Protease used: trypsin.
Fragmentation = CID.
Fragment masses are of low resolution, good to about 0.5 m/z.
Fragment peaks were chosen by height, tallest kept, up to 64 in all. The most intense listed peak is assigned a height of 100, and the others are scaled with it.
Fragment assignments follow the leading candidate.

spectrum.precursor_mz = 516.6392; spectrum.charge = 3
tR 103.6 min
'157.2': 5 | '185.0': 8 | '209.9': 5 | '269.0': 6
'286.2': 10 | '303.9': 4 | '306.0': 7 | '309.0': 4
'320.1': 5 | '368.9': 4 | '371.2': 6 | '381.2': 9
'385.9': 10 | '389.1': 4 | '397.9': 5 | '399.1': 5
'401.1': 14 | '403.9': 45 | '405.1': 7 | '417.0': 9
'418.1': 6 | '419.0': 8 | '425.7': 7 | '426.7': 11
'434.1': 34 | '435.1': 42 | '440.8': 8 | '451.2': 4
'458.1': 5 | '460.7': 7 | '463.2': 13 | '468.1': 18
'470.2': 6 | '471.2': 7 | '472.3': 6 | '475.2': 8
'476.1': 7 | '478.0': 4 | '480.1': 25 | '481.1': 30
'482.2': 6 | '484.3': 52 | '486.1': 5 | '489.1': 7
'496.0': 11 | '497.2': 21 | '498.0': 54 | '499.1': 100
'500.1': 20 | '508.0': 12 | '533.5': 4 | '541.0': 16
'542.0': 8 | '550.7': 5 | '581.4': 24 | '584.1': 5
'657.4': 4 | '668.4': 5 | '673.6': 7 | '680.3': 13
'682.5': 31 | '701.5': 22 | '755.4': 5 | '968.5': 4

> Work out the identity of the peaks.
y3 +AYK = 381.2; y4 +S = 468.1; y5 +L = 581.4; y6 +V = 680.3; y8^2 +SL = 440.8; y13^2 = 682.5; b2 +AL = 185.0; b7 = 668.4; b8 +S = 755.4; b9^2 +L = 435.1; b11^2 +VL = 541.0; b14^2 +SAY = 701.5; y4-NH3 = 451.2; b5 or b10^2 = 484.3

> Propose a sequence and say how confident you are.
ALLADLASLVLSAYK 0.99

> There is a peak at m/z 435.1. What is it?
Ion b9^2 is the peak at m/z 435.1: the first 9 residues (ALLADLASL), charge 2+.

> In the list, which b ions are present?
b2, b7, b8, b9, b11 and b14.